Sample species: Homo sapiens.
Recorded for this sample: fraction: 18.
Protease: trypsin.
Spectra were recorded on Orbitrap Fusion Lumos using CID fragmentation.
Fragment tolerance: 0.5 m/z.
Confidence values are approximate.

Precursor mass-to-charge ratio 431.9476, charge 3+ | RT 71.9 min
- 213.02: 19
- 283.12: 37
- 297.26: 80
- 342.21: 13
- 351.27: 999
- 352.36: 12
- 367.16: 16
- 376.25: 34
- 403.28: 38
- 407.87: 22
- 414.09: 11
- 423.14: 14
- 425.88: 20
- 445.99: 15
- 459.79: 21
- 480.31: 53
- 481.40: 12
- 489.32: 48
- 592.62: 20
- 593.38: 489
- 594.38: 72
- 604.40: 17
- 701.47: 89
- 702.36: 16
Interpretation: [TMT6plex]-HILPDLK[TMT6plex] (high)
PTMs: a TMT 6/10/11-plex tag on the N-terminus and a TMT 6/10/11-plex tag on K7
Molecular formula: C55[13C]8H106N12[15N]2O14
Monoisotopic mass: 1292.8222 Da
Precursor mass error: -1.0 ppm
Bond coverage: 5 of 6
Protein's organism: Homo sapiens
Cleavage: one end was not made by the enzyme
Fragment annotation: 297.26 (b3(2+)); 351.27 (y4(2+)); 376.25 (y1); 403.28 (b5(2+)); 407.87 (y5(2+)); 425.88 (p-18(3+)); 459.79 (b6(2+)); 480.31 (b2); 481.40 (b2 13C); 489.32 (y2); 593.38 (b3); 594.38 (b3 13C); 604.40 (y3); 701.47 (y4); 702.36 (y4 13C)